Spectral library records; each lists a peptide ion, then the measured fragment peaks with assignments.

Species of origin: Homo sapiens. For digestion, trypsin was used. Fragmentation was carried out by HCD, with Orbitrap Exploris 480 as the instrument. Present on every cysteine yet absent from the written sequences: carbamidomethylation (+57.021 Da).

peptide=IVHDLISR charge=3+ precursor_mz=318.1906
100.051 4
100.076 13
110.060 4
110.071 39 H immonium
112.087 5 R-NH3 immonium
116.071 4
120.081 100
127.087 6
129.103 15
130.086 11
136.076 10
145.097 17
147.113 21
157.134 6
158.093 11 y1-NH3
166.061 14
173.092 12
175.119 30 y1
185.165 4 a2
205.098 5
209.140 7
215.114 9
216.129 11
220.108 9
232.141 29
233.127 4 b4++
233.166 10
235.108 4
237.135 19
242.187 3
245.125 5 y2-NH3
246.157 4
253.093 16
258.100 6
260.197 11
261.160 4
262.152 34 y2
275.126 29
306.145 7
322.188 4
328.152 34
345.225 37
346.162 17
350.183 7
352.162 8 internal VHD
370.707 35 y6++
373.220 5
374.223 6
375.236 17 y3
393.224 5
407.266 4
420.241 5 y7++
420.731 7
450.247 4
459.246 11
464.288 31
465.247 15 b4
488.320 15 y4
492.294 26
565.335 21
575.321 6
578.328 5 b5
603.347 55 y5
740.406 3 y6
Est. probability: 99%

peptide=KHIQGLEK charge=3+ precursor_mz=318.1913
101.071 28 Q immonium
102.055 44 E immonium
110.071 38 H immonium
112.051 29
112.087 12
115.087 8
116.071 24
119.082 9
120.081 17
129.066 9
129.102 100 y1-H2O
130.086 41 y1-NH3
133.043 21
136.076 38
143.118 23
147.113 64 y1
158.093 19
166.061 16
171.077 13
171.113 9
175.119 24
190.126 20 b3++
195.076 7
203.060 40
212.103 11
216.098 8
216.134 10
226.125 12
227.114 14
228.182 11
230.060 10
231.124 22
235.119 13
240.135 16
249.135 86 b2-NH3
251.151 36
256.177 23
258.145 49 y2-H2O
266.161 15 b2
276.156 30 y2
284.070 10
301.096 12
312.518 8 precursor-NH3+++
331.199 17
357.224 8
362.219 19 b3-NH3
365.193 17
367.135 9
373.172 13
383.757 7
385.220 34
390.199 29
407.205 8
420.226 8
434.215 10
438.236 13
446.260 28 y4
452.225 30
463.800 9
474.279 19
530.273 10
547.301 11 b5-NH3
557.293 32 y5-NH3
568.346 11
Est. probability: 98%